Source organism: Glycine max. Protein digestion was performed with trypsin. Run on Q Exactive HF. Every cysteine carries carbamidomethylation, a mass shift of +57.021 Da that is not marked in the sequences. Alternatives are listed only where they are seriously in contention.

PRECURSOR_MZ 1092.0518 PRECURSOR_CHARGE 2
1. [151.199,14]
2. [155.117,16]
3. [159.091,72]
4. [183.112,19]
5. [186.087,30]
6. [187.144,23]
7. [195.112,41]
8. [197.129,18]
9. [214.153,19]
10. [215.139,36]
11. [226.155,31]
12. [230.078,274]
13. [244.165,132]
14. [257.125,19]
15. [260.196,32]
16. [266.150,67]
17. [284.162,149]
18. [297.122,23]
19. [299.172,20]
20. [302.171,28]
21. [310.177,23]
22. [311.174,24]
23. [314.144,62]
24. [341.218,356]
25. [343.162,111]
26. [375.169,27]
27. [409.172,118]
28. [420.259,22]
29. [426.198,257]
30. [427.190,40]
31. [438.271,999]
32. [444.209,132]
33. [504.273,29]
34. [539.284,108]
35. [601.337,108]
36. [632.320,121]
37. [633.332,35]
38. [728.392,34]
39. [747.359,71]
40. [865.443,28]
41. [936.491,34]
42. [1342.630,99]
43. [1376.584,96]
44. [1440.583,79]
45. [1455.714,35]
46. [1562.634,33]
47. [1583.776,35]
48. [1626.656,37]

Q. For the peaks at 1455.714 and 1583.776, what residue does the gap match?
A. A gap of 128.062 fits glutamine (Q), residue mass 128.059.

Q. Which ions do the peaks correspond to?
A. 244.165 (y2 +PK) | 341.218 (y3 +P) | 438.271 (y4 +P) | 601.337 (y5 +Y) | 865.443 (y7 +YT) | 936.491 (y8 +A) | 1342.630 (y11 +NYE) | 1455.714 (y12 +I) | 1583.776 (y13 +Q) | 302.171 (b3 +LST) | 728.392 (b7) | 226.155 (y2-H2O) | 420.259 (y4-H2O) | 183.112 (b2-H2O) | 284.162 (b3-H2O) | 186.087 (internal-GQ) | 187.144 (internal-TL-CO) | 195.112 (internal-PP) | 197.129 (internal-TL-H2O) | 215.139 (internal-TL) | 257.125 (internal-QQ) | 299.172 (internal-LGQ) | 314.144 (internal-GQQ)

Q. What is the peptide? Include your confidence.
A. LSTLGQQINYEAYTYPPPK [almost certain]
Likely also present: DNLTLWTSDM[+15.9949]QDDGADEIK [z=2] - 230.078 (b2) | 260.196 (y2) | 343.162 (b3) | 444.209 (b4) | 632.320 (y6) | 1440.583 (y13) | 1626.656 (y14)